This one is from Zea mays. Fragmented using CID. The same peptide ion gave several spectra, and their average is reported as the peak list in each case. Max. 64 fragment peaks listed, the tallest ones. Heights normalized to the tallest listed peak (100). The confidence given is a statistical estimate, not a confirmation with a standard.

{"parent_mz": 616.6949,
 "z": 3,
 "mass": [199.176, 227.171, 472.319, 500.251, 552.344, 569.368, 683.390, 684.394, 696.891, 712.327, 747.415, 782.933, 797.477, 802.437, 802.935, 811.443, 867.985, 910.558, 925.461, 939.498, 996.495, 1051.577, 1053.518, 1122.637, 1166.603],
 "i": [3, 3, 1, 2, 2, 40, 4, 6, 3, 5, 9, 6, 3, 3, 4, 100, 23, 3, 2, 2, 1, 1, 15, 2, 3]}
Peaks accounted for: a2 at 199.176 | b2 at 227.171 | y4 at 472.319 | y5-NH3 at 552.344 | y5 at 569.368 | y6 at 684.394 | y12(2+) at 696.891 | y13(2+) at 747.415 | y14(2+) at 782.933 | y7 at 797.477 | y15-H2O(2+) at 802.437 | y15-NH3(2+) at 802.935 | y15(2+) at 811.443 | y16(2+) at 867.985 | y8 at 910.558 | b10 at 1051.577 | y10 at 1122.637
Peptide call: IIGATNRPDIIDPALLR
Assignment confidence: 0.99
Alternative assignments: -
PTMs: none; Elemental formula: C82H142N24O24; Calculated monoisotopic mass: 1847.0629 Da; Backbone bonds with an ion: 11 of 16; Residues whose order the peaks leave open: N6-R7, P8-D9, A14-R17